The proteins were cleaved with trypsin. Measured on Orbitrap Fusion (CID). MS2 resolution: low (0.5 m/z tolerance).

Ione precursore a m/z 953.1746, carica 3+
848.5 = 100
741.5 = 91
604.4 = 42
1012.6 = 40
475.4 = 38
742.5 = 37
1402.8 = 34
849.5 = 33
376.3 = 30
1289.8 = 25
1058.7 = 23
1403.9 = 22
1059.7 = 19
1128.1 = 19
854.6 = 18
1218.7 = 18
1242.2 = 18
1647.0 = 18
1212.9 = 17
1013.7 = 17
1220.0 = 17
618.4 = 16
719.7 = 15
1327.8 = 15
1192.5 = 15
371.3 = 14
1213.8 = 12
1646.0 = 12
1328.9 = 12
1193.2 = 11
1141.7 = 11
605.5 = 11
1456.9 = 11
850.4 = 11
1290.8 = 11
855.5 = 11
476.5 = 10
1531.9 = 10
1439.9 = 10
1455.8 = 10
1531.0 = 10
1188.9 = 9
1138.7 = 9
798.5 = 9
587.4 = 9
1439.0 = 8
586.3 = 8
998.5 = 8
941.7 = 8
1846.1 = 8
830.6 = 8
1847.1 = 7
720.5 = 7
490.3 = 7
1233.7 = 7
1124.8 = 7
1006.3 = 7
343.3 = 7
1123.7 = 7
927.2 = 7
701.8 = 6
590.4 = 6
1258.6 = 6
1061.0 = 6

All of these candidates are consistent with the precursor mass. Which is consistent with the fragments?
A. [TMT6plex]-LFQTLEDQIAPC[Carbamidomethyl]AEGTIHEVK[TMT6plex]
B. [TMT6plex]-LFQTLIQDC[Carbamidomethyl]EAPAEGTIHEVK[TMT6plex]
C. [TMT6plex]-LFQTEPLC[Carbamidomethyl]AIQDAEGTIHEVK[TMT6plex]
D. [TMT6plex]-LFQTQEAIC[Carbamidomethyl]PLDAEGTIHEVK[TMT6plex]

Answer: C
Matched ions (b and y): 17 for A, 18 for B, 24 for C and 22 for D.

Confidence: almost certain
Matched peaks:
* 343.3 = b1
* 371.3 = y4²⁺
* 376.3 = y1
* 475.4 = y2
* 476.5 = y2 isotope
* 490.3 = b2
* 586.3 = y3-H2O
* 587.4 = y3-NH3
* 590.4 = a3
* 604.4 = y3
* 605.5 = y3 isotope
* 618.4 = b3
* 701.8 = b10²⁺
* 719.7 = y11-H2O²⁺ or b4
* 741.5 = y4
* 742.5 = y4 isotope
* 830.6 = b5-H2O
* 848.5 = b5
* 849.5 = b5 isotope
* 854.6 = y5
* 855.5 = y5 isotope
* 1012.6 = y7
* 1013.7 = y7 isotope
* 1058.7 = b7
* 1059.7 = b7 isotope
* 1061.0 = y17-H2O²⁺
* 1123.7 = y8-H2O
* 1141.7 = y8
* 1192.5 = b19²⁺
* 1212.9 = y9
* 1213.8 = y9 isotope
* 1218.7 = b8
* 1289.8 = b9
* 1290.8 = b9 isotope
* 1327.8 = y10
* 1328.9 = y10 isotope
* 1402.8 = b10
* 1403.9 = b10 isotope
* 1455.8 = y11
* 1456.9 = y11 isotope
* 1646.0 = b12
* 1846.1 = b14
* 1847.1 = b14 isotope